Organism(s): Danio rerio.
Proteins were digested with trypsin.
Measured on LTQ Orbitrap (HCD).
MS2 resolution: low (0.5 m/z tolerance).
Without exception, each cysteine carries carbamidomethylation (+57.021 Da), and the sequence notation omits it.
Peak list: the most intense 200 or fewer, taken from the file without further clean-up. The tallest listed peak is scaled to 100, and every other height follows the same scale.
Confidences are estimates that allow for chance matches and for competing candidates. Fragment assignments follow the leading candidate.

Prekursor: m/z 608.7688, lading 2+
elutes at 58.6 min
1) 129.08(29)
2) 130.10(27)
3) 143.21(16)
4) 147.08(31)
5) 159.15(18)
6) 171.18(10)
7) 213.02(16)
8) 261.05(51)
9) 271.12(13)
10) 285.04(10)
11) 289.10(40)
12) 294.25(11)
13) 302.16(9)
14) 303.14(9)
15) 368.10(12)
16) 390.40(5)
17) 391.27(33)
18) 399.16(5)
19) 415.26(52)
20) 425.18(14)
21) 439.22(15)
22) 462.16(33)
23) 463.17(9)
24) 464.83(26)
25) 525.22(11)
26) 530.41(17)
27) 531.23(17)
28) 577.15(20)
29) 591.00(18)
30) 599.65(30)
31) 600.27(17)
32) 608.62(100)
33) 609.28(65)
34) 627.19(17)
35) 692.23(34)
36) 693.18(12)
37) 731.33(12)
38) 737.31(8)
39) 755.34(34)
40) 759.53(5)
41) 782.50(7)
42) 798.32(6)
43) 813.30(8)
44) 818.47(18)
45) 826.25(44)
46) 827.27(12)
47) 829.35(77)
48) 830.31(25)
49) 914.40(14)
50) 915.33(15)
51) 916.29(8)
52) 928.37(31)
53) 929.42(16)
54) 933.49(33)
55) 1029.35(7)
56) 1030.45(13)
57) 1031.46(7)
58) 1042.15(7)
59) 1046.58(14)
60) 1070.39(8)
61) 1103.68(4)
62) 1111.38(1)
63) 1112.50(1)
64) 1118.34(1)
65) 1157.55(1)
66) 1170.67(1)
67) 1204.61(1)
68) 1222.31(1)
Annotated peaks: 147.08 y1 +K, 294.25 y2 +F, 391.27 y3 +P, 462.16 y4 +A, 577.15 y5 +D, 692.23 y6 +D, 829.35 y7 +H, 415.26 y7²⁺, 928.37 y8 +V, 464.83 y8²⁺, 289.10 b2 +[Delta:H(2)C(2)]-DM[Oxidation], 525.22 b4 +VH, 755.34 b6 +DD, 826.25 b7 +A, 1070.39 b9 +PF, 129.08 y1-H2O, 271.12 b2-H2O, 737.31 b6-H2O, 261.05 a2, 798.32 a7, 599.65 prec-H2O²⁺, 463.17 y4+i, 693.18 y6+i, 827.27 b7+i, 830.31 y7+i, 929.42 y8+i
Assignment: [Delta:H(2)C(2)]-DM[Oxidation]VHDDAPFK, 0.80
Measured neutral mass: 1215.523 Da